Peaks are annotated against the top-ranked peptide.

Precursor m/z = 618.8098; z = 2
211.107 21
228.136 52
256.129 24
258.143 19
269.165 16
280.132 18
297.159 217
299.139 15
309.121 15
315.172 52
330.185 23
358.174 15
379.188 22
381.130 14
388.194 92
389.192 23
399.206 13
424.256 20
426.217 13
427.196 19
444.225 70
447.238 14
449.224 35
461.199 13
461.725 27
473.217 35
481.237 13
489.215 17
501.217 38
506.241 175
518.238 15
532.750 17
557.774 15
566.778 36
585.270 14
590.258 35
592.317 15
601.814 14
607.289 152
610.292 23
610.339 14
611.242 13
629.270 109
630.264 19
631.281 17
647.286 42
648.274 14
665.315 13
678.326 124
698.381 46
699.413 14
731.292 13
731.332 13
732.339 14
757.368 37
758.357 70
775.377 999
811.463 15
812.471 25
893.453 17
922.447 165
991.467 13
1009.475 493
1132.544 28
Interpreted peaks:
- y3, 449.224
- y4, 506.241
- y5, 607.289
- y6, 678.326
- y7, 775.377
- y7++, 388.194
- y8, 922.447
- y8++, 461.725
- y9, 1009.475
- b2, 228.136
- b3, 315.172
- y2-NH3, 258.143
- y4-NH3, 489.215
- y5-NH3, 590.258
- y7-H2O, 757.368
- y7-NH3, 758.357
- y7-H2O++, 379.188
- y9-H2O, 991.467
- b2-NH3, 211.107
- b3-H2O, 297.159
- b4-H2O, 444.225
- p-NH3++, 610.292
- internal PATGC(+71.04), 501.217
- internal PATGC(+71.04)Q, 629.270
Call: NISFPATGC(+71.04)QK
Confidence: 0.99
Other candidates: none in contention
PTMs: propionamide on C9
Monoisotopic mass: 1235.5969 Da
Explained intensity: 80%
Protein's organism: Homo sapiens
Termini: one end was not made by the enzyme
Order not fixed by the main ion series: N1-I2, C9-K11

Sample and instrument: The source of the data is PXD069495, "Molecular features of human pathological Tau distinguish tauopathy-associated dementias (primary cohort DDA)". Derived from Homo sapiens. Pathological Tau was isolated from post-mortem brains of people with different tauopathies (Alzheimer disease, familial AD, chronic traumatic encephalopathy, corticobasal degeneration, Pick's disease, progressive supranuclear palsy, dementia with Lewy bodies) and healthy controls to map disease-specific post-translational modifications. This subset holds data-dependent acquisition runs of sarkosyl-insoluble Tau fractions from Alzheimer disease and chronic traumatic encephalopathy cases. Conditions of this sample: material: cerebral cortex; clinical group: Alzheimer disease; extract: sarkosyl-insoluble fraction. The digest was prepared with trypsin. Instrument | timsTOF Pro.